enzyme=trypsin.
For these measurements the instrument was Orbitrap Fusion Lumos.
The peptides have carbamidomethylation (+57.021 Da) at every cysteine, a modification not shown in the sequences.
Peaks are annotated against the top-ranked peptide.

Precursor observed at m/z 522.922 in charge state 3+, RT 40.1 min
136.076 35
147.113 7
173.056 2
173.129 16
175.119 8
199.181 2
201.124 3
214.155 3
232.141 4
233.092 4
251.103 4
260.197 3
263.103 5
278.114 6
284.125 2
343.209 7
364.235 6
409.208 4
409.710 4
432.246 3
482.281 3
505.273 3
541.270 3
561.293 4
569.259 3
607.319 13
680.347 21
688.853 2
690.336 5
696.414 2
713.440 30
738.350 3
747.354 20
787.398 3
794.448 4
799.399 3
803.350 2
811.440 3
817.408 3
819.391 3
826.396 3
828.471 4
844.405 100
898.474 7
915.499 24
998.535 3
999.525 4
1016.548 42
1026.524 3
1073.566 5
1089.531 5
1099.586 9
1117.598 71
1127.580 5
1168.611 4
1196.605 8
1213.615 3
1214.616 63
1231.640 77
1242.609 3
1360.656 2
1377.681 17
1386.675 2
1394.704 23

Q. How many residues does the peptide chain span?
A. A total of 14 residues.

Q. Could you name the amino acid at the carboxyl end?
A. Arginine, R.

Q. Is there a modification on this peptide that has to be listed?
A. None to report.

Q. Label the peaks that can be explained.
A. 175.119: y1, 343.209: y3, 713.440: y6, 828.471: y7, 915.499: y8, 1016.548: y9, 1117.598: y10, 1231.640: y11, 1394.704: y12, 173.056: b2, 482.281: y4-NH3, 696.414: y6-NH3, 811.440: y7-NH3, 898.474: y8-NH3, 998.535: y9-H2O, 999.525: y9-NH3, 1099.586: y10-H2O, 1214.616: y11-NH3, 607.319: y11-H2O++, 1377.681: y12-NH3, 688.853: y12-H2O++, 278.114: internal YN, 136.076: immonium Y

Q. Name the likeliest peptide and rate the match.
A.
1. GDYNTTSDTLRPAR: confident

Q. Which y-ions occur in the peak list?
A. y1, y3, y6, y7, y8, y9, y10, y11 and y12.

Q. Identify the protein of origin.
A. Gelsolin-like domain-containing protein (g.31476, A0A1B6FFA7, Cuerna arida), residues 65 to 78 (not unique: other genes encoding it, 1).

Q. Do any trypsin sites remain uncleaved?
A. None present.